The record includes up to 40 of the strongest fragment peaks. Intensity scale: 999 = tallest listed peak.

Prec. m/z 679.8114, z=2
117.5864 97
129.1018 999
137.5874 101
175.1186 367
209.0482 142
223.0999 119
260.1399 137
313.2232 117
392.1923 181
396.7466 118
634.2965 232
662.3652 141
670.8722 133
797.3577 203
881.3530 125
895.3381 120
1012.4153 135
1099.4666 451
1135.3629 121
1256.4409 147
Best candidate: MKSNTYGIC[Carbamidomethyl]ER
Confidence: strong, 90%
Error: -2.7 ppm; Backbone bonds with an ion: 4 of 10; Protein: Putative RNA polymerase-binding protein DksA (NITMOv2_0208, A0A0K2G7Q6); Position in protein: 106-116; Protein's organism: Nitrospira moscoviensis; Observed mass: 1357.608 Da; Order not shown by the fragments: M1-K2, S3-T5, G7-E10
Identified fragments: 175.1186: y1; 260.1399: b2; 634.2965: y5; 797.3577: y6; 1099.4666: y9

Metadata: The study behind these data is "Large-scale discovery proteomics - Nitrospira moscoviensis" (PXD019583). Sample: Nitrospira moscoviensis. Conditions of this sample: run type: fraction series; strain: M-1; genome: NZ_CP011801.1; material: cells; medium: NOB mineral salts medium with nitrite; setting: membrane bioreactor, steady state; extract: soluble protein fraction, high pH reversed-phase fractionated; fraction: high pH fraction 3. Digested with trypsin. Spectrometer: Q Exactive.